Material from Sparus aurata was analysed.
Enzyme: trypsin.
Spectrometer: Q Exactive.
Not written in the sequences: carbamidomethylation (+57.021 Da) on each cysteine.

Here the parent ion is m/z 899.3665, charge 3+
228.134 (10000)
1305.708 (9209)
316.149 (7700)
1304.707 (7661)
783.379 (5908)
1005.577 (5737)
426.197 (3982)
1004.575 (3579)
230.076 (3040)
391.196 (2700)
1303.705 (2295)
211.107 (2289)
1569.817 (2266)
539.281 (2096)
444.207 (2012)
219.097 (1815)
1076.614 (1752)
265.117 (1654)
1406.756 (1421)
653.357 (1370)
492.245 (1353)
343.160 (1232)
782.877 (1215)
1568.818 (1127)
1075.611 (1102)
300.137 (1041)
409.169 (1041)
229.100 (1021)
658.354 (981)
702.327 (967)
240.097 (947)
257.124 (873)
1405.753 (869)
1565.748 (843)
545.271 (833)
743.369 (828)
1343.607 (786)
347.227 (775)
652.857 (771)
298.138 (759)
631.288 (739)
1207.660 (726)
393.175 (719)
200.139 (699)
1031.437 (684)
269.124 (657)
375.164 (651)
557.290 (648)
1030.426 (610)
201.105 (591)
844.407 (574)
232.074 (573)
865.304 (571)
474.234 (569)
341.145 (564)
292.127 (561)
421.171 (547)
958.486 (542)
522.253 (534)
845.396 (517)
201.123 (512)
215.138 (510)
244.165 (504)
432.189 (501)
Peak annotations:
mz,ion
219.097,y2 +AE
316.149,y3 +P
230.076,b2 +DN
343.160,b3 +L
444.207,b4 +T
557.290,b5 +L
743.369,b6 +W
298.138,y3-H2O
426.197,b4-H2O
539.281,b5-H2O
375.164,int WTS
Plausible peptides:
#1 DNLTLWTSDSCQADGEDSEQQPAE [probable]
Modified residues: only the fixed ones | Elemental formula: C108H162N30O49S | Species: Sparus aurata | Observed mass: 2695.078 Da | Residues whose order the peaks leave open: D1-N2, T7-Q21, A23-E24
Likely co-fragmented peptide: VQYTPMAPGNYLISIK, charge 2, m/z 897.98; its peaks: b2 228.134, y3 347.227, b3 391.196, b4 492.245, y9 1004.575, y10 1075.611, y12 1303.705